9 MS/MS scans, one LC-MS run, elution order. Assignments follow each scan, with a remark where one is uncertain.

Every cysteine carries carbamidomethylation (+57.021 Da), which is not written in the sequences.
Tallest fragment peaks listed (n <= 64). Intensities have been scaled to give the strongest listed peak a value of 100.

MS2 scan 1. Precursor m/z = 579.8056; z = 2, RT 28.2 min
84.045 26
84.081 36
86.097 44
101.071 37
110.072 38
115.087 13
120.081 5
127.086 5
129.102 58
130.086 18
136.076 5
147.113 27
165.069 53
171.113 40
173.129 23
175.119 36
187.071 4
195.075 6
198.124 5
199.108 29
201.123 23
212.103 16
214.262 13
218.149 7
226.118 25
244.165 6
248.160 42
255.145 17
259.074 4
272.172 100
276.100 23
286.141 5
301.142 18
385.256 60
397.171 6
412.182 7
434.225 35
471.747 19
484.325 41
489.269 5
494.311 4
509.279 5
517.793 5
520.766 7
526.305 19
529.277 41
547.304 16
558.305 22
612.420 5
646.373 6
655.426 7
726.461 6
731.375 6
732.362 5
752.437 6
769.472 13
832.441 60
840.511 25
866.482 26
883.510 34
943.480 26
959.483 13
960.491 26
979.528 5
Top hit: M[Oxidation]QNNK[Carbamyl]VLPR 0.90
Mods: oxidation on M1 and carbamylation on K5
Molecular formula: C47H83N17O15S
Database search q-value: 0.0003
Observed mass: 1157.597 Da
Order taken from the database: M1-Q2
Peak identities: 84.05 Imm-Q-NH3, 86.10 Imm-L/I, 101.07 Imm-Q, 175.12 y1, 212.10 b2-CH4SO, 255.15 y2-NH3, 259.07 b2-NH3, 272.17 y2, 276.10 b2, 385.26 y3, 484.33 y4, 655.43 y5, 752.44 y6-NH3, 769.47 y6, 866.48 y7-NH3, 883.51 y7

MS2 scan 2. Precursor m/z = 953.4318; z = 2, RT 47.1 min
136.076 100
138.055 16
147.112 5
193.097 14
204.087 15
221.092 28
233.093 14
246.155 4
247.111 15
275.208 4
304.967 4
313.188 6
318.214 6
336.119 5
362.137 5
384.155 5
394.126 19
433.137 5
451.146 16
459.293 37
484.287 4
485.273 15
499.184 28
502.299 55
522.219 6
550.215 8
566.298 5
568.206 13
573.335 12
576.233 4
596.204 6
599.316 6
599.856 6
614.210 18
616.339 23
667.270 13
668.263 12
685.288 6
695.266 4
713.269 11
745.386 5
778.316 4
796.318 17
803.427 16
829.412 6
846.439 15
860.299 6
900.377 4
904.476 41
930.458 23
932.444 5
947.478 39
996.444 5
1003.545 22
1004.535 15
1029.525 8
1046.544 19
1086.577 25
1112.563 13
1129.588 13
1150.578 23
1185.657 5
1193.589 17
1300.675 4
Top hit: YGYDDVM[Oxidation]VTTENPSK[Carbamyl]K 0.90
Mods: oxidation on M7 and carbamylation on K15
Molecular formula: C81H124N20O31S
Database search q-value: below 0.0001
Observed mass: 1904.849 Da
Order taken from the database: Y1-G2, P13-S14
Peak identities: 136.08 Imm-Y, 147.11 y1, 193.10 a2, 221.09 b2, 247.11 internal VM[Oxidation], 318.21 y2, 336.12 internal GYD, 362.14 internal DVM[Oxidation], 384.16 b3, 394.13 internal YDD, 451.15 internal GYDD, 484.29 y4-H2O, 485.27 y4-NH3, 499.18 b4, 502.30 y4, 596.20 b5-H2O, 599.32 y5-NH3, 614.21 b5, 616.34 y5, 695.27 b6-H2O, 713.27 b6, 745.39 y6, 796.32 b7-CH4SO, 829.41 y7-NH3, 846.44 y7, 860.30 b7, 930.46 y8-NH3, 947.48 y8, 1029.53 y9-NH3, 1046.54 y9, 1129.59 y10-CH4SO, 1193.59 y10

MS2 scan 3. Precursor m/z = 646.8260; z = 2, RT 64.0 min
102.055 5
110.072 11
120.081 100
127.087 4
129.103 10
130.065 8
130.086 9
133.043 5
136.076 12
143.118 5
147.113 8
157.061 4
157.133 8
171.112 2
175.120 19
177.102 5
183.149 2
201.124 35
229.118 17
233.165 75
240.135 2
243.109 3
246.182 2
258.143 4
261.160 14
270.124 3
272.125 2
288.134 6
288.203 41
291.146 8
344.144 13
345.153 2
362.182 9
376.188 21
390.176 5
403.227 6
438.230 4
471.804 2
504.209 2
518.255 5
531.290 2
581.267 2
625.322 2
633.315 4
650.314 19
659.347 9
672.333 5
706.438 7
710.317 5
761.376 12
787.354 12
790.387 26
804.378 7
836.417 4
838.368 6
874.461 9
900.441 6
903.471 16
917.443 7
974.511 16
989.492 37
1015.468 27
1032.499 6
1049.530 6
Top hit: FIDIDK[Carbamyl]DDLR 0.90
Mods: carbamylation on K6
Molecular formula: C56H89N15O20
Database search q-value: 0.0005
Observed mass: 1291.637 Da
Order taken from the database: F1-I2, D5-K6
Peak identities: 120.08 Imm-F, 175.12 y1, 201.12 internal ID-CO, 229.12 internal ID, 233.17 a2, 261.16 b2, 288.20 y2, 344.14 internal DID, 376.19 b3, 403.23 y3, 518.26 y4, 672.33 y5-NH3, 787.35 y6-NH3, 804.38 y6, 900.44 y7-NH3, 1015.47 y8-NH3, 1032.50 y8

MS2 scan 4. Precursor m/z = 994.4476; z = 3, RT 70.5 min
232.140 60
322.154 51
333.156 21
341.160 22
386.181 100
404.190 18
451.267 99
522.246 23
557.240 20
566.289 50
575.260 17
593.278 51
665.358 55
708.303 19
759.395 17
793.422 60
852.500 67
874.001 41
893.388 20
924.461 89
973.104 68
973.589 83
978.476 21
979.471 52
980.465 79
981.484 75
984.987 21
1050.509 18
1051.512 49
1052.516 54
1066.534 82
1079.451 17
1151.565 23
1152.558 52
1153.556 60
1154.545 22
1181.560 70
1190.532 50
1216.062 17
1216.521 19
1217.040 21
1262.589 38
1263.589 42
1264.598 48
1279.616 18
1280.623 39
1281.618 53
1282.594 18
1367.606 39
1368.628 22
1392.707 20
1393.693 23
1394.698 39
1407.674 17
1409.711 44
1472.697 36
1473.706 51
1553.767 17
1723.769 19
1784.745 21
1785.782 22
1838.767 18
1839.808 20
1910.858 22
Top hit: AQWYPTWHADQNNGEDAAMQVDYIR as its M+2 isotope 0.65; or AQWYPTWHADQNN[Deamidated]GEDAAMQVDYIR as its M+1 isotope 0.30
Either deamidation, or the instrument picked a heavier isotope.
Observed mass: 2980.321 Da (M+2 peak)
Peak identities, assuming the first: 386.18 b3, 451.27 y3, 522.25 internal PTWH, 566.29 y4, 575.26 internal QWYP, 593.28 internal PTWHA, 665.36 y5, 793.42 y6, 924.46 y7, 978.48 y8-NH3, 979.47 y8-NH3 M+1, 1066.53 y9, 1181.56 y10, 1216.06 y21²⁺, 1367.61 y12, 1723.77 y15, 1838.77 y16

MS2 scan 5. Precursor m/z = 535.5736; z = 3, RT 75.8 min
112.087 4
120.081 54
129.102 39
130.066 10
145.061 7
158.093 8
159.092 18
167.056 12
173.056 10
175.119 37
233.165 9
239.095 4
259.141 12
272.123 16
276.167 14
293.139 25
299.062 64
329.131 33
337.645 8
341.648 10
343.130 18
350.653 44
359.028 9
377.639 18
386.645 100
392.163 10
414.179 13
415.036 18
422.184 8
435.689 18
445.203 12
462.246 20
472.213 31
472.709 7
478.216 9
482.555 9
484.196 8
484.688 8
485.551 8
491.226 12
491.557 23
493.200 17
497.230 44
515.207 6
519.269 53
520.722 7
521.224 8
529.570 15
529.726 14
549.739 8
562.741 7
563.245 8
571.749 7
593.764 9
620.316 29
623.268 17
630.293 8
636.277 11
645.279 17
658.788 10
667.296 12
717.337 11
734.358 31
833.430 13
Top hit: DGVFLSDVNTGWTR with a calcium ion in place of two protons (+37.947 Da) (unlocalised) 0.90
Observed mass: 1603.699 Da
Peak identities: 112.09 Imm-R-NH3, 120.08 Imm-F, 145.06 a2, 158.09 y1-NH3, 159.09 Imm-W, 173.06 b2, 175.12 y1, 259.14 y2-NH3, 272.12 b3, 276.17 y2, 445.20 y11³⁺, 462.25 y3, 497.23 y13³⁺, 519.27 y4, 529.57 prec-H2O³⁺, 593.76 y10²⁺, 620.32 y5, 658.79 y11-NH3²⁺, 667.30 y11²⁺, 717.34 y6-NH3, 734.36 y6, 833.43 y7

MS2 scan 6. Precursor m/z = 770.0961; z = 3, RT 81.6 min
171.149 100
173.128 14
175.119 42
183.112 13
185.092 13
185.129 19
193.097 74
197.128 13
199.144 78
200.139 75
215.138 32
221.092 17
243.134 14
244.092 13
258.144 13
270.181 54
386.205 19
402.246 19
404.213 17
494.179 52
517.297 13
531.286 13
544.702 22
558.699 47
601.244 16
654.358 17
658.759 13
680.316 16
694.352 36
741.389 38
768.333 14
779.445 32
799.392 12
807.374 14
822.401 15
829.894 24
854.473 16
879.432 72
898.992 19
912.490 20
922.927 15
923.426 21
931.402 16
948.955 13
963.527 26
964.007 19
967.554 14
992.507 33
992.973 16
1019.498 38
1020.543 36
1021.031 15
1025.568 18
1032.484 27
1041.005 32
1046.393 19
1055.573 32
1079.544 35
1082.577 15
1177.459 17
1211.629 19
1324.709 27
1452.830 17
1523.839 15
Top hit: unassigned
Observed mass: 2307.266 Da

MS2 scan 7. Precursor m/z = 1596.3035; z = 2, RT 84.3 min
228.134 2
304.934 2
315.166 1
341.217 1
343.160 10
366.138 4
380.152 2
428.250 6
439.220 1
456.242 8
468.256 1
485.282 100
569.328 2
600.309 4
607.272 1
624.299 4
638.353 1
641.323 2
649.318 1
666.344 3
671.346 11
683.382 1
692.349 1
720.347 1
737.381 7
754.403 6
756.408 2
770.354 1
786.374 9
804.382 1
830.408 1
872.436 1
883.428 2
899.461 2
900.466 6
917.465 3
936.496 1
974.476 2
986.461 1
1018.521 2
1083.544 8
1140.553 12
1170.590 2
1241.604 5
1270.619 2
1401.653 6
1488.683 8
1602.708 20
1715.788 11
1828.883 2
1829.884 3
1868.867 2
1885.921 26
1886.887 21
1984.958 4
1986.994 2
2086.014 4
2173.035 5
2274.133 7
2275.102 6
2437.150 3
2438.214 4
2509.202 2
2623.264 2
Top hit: LDNLLNAYTSTVGLINSCTGPSLDADPNVR as its M+1 isotope 0.90
Mods: only the fixed ones
Molecular formula: C135H220N38O49S
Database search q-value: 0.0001
Observed mass: 3190.592 Da (M+1 peak)
Order taken from the database: L1-N3, P21-S22, P27-R30
Peak identities: 228.13 internal NL, 315.17 a3, 341.22 internal NLL, 343.16 b3, 428.25 a4, 439.22 b4-NH3, 456.24 b4, 468.26 y4-NH3, 485.28 y4, 569.33 b5, 600.31 y5, 666.34 b6-NH3, 671.35 y6, 683.38 b6, 737.38 b7-NH3, 754.40 b7, 786.37 y7, 899.46 y8, 900.47 y8 M+1, 917.47 b8, 1018.52 b9, 1083.54 y10, 1140.55 y11, 1241.60 y12, 1401.65 y13, 1488.68 y14, 1602.71 y15, 1715.79 y16, 1828.88 y17, 1829.88 y17 M+1, 1868.87 y18-NH3, 1885.92 y18, 1984.96 y19, 2086.01 y20, 2173.04 y21, 2274.13 y22, 2275.10 b22-NH3, 2437.15 y23

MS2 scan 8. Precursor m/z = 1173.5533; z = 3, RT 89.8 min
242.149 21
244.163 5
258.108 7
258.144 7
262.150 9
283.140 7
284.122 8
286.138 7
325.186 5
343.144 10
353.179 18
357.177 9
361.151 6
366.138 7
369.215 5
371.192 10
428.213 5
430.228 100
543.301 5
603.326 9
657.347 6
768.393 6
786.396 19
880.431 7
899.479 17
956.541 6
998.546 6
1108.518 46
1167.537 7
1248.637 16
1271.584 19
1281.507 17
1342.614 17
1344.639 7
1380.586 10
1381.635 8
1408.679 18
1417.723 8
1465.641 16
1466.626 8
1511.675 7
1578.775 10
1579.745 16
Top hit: MGAGYNMMNDLTVIQATQGLCSYVIENIPDAK as its M+1 isotope 0.80
Observed mass: 3517.638 Da (M+1 peak)
Peak identities: 242.15 internal IQ, 284.12 internal PDA, 325.19 internal NIP, 343.14 internal LCS-H2O, 357.18 internal IEN, 361.15 internal LCS, 430.23 y4, 657.35 y6, 768.39 y7-H2O, 786.40 y7, 899.48 y8, 998.55 y9, 1167.54 prec-NH3³⁺, 1248.64 y11, 1281.51 b12-H2O, 1408.68 y12, 1511.68 b14, 1578.78 y14

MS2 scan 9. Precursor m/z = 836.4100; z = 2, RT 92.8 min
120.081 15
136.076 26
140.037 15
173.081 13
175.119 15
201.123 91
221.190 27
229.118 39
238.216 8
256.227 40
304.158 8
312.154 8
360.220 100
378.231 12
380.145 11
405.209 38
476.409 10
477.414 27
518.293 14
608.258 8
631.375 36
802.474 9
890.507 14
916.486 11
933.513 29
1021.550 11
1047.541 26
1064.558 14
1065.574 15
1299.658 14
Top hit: DLTDYMMK[Carbamyl]ILTER 0.90
Mods: carbamylation on K8
Molecular formula: C71H118N18O24S2
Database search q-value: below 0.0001
Observed mass: 1670.805 Da
Order taken from the database: D1-L2, T3-Y5
Peak identities: 136.08 Imm-Y, 175.12 y1, 201.12 a2, 229.12 b2, 304.16 y2, 312.15 b3-H2O, 380.15 internal TDY, 405.21 y3, 518.29 y4, 608.26 b5, 631.38 y5, 802.47 y6, 916.49 y7-NH3, 933.51 y7, 1047.54 y8-NH3, 1064.56 y8

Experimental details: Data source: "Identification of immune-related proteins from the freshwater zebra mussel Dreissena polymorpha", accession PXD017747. This sample is of Dreissena polymorpha origin. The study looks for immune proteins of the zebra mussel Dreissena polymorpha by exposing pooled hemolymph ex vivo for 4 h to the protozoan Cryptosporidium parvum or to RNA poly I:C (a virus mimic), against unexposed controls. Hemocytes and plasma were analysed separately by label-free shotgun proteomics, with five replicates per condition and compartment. Protein cleavage by trypsin. Note that the instrument was Q Exactive HF.